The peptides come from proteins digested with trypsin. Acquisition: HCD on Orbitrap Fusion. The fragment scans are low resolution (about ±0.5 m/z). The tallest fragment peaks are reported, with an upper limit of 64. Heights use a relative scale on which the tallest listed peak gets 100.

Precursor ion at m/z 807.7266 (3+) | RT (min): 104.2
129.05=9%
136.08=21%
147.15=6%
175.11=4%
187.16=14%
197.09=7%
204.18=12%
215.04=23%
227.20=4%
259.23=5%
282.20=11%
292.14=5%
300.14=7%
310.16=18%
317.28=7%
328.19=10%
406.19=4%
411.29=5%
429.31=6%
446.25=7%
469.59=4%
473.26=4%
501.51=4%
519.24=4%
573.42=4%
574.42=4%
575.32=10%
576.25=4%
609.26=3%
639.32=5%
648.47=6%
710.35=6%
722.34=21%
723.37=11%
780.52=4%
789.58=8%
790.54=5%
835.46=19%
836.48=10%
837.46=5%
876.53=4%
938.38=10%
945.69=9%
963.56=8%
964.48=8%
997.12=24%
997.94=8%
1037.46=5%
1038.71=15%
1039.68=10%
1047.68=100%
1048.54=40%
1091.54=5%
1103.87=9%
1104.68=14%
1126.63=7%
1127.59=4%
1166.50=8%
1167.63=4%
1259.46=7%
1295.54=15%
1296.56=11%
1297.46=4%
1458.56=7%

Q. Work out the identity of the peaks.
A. 147.15 = y1; 204.18 = y2; 317.28 = y3; 446.25 = y4; 575.32 = y5; 722.34 = y6; 835.46 = y7; 963.56 = y8; 1126.63 = y9; 945.69 = y15(2+); 997.12 = y16(2+); 1047.68 = y17(2+); 1103.87 = y18(2+); 215.04 = b2; 328.19 = b3; 789.58 = b7; 1037.46 = b9; 519.24 = b9(2+); 1166.50 = b10; 1295.54 = b11; 648.47 = b11(2+); 1458.56 = b12; 129.05 = y1-H2O; 1038.71 = y17-H2O(2+); 197.09 = b2-H2O; 310.16 = b3-H2O; 411.29 = b4-H2O; 639.32 = b11-H2O(2+); 187.16 = a2 or y2-NH3; 136.08 = immonium Y; 576.25 = y5+i; 723.37 = y6+i; 790.54 = b7+i; 836.48 = y7+i; 1127.59 = y9+i; 1167.63 = b10+i; 1296.56 = b11+i

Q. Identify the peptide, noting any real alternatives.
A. [Acetyl]-ATITCTRFTEEYQLFEELGK (confidence 99%)